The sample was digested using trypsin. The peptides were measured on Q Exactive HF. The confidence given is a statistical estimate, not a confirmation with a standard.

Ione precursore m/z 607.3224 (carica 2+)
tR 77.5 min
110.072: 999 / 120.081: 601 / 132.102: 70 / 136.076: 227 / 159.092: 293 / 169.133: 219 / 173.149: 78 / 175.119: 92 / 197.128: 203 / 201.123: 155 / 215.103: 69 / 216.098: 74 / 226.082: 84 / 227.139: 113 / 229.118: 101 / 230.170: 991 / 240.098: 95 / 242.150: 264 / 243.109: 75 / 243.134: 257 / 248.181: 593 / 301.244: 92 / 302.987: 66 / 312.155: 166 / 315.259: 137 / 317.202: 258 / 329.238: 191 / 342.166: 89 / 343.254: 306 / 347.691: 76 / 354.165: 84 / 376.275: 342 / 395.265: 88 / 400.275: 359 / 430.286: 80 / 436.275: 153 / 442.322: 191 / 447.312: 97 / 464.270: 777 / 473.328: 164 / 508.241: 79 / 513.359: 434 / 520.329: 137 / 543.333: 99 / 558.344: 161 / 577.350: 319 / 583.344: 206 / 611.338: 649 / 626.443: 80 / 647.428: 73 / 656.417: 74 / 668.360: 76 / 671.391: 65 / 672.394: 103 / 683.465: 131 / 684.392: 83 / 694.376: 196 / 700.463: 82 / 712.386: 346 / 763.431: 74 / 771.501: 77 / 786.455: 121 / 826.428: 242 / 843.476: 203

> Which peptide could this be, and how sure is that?
[TMT6plex]-SFFTNQQL (confidence 0.99)

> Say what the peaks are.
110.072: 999 ? / 120.081: 601 imm F / 132.102: 70 y1 / 136.076: 227 ? / 159.092: 293 ? / 169.133: 219 ? / 173.149: 78 ? / 175.119: 92 ? / 197.128: 203 ? / 201.123: 155 ? / 215.103: 69 ? / 216.098: 74 ? / 226.082: 84 ? / 227.139: 113 ? / 229.118: 101 ? / 230.170: 991 cleaved tag / 240.098: 95 ? / 242.150: 264 y2-18 / 243.109: 75 ? / 243.134: 257 y2-17 / 248.181: 593 ? / 301.244: 92 ? / 302.987: 66 ? / 312.155: 166 ? / 315.259: 137 ? / 317.202: 258 b1 / 329.238: 191 ? / 342.166: 89 ? / 343.254: 306 ? / 347.691: 76 ? / 354.165: 84 ? / 376.275: 342 ? / 395.265: 88 ? / 400.275: 359 ? / 430.286: 80 ? / 436.275: 153 a2 / 442.322: 191 ? / 447.312: 97 ? / 464.270: 777 b2 / 473.328: 164 ? / 508.241: 79 ? / 513.359: 434 ? / 520.329: 137 ? / 543.333: 99 ? / 558.344: 161 ? / 577.350: 319 ? / 583.344: 206 a3 / 611.338: 649 b3 / 626.443: 80 ? / 647.428: 73 ? / 656.417: 74 ? / 668.360: 76 ? / 671.391: 65 ? / 672.394: 103 ? / 683.465: 131 ? / 684.392: 83 a4 / 694.376: 196 b4-18 / 700.463: 82 ? / 712.386: 346 b4 / 763.431: 74 ? / 771.501: 77 ? / 786.455: 121 ? / 826.428: 242 b5 / 843.476: 203 ?

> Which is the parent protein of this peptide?
Ferrochelatase (FECH, F6SY68), residues 344 to 351.

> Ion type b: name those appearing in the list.
b1, b2, b3, b4 and b5.

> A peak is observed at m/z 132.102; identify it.
m/z 132.102 is due to y1, that is, the last residue (L), charge 1+.

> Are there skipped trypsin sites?
No, none.